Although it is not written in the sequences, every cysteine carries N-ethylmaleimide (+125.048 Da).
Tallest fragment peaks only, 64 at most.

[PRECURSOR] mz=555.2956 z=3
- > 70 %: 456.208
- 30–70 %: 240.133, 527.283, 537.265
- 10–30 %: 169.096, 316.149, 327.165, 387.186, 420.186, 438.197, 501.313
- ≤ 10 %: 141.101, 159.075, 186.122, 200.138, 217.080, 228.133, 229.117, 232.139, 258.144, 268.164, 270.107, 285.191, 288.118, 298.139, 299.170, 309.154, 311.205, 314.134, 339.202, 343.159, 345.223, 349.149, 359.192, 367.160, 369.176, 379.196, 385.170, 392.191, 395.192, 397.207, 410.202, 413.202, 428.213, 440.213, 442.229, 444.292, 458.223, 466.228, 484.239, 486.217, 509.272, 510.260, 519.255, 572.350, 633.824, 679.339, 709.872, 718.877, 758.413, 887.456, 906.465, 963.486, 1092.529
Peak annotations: [(232.139, "y2 +GR"), (345.223, "y3 +L"), (444.292, "y4 +V"), (501.313, "y5 +G"), (572.350, "y6 +A"), (758.413, "y8 +GE"), (887.456, "y9 +E"), (633.824, "y12^2+ +HEL"), (718.877, "y14^2+ +GL"), (228.133, "b2 +NL"), (906.465, "b8"), (963.486, "b9 +G"), (1092.529, "b10 +E"), (709.872, "y14-H2O^2+"), (200.138, "a2")]
Candidate sequences: {"NLGLHELEGEAGVLGR": "90%"}
Modifications: none | Elemental formula: C71H118N22O24 | Calculated monoisotopic mass: 1662.8689 Da | Mass error: -2.4 ppm | Explained intensity: 11% | Backbone bonds with an ion: 10 of 15 | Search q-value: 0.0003 | Protein match: [acyl-carrier-protein] S-malonyltransferase (FGENESH: predicted gene_9.243, A0A0K3CPC0) | Species: Rhodotorula toruloides | Observed mass: 1662.865 Da

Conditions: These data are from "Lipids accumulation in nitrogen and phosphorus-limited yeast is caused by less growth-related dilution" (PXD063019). Organisms in this study: Yarrowia lipolytica and Rhodotorula toruloides. Recorded for this sample: strain: IFO0880; material: cells; method: label-free data-dependent acquisition, Orbitrap Fusion Lumos. The peptides come from proteins digested with trypsin. Fragmentation: HCD.